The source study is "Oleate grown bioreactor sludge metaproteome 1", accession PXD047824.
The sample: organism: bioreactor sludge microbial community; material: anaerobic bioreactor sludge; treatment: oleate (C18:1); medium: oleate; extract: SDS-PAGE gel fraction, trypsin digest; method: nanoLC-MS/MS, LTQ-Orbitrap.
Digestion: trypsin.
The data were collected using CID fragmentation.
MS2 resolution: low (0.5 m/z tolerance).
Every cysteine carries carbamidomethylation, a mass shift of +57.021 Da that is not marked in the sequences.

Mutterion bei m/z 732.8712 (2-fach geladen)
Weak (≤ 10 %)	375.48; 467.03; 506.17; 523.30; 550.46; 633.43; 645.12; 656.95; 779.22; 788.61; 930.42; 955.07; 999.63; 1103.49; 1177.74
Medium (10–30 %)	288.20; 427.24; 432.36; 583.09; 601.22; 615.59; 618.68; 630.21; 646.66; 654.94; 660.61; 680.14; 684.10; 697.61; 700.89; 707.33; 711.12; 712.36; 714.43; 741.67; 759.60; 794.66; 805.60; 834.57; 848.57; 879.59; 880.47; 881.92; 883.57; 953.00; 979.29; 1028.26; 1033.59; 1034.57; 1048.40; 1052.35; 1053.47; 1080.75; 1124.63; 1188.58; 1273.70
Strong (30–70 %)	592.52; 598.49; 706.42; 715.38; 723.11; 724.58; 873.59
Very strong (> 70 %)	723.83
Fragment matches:
288.20: y2+ +LR
375.48: y3+ +S
432.36: y4+ +G
592.52: y5+ +C
706.42: y6+ +N
805.60: y7+ +V
1053.47: y9+ +TM[Oxidation]
1124.63: y10+ +A
598.49: y11++ +A
654.94: y12++ +L
660.61: b7+
759.60: b8+ +V
873.59: b9+ +N
1033.59: b10+ +C
1177.74: b12+ +GS
741.67: b8-H2O+
1273.70: b13-NH3+
723.83: p-H2O++
707.33: y6+ M+1
1034.57: b10+ M+1
Likeliest peptide: GVLAATM[Oxidation]VNCGSLR
ID confidence: near certain, 99%
Chemical formula: C59H105N19O20S2; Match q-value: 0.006; Neutral mass: 1463.728 Da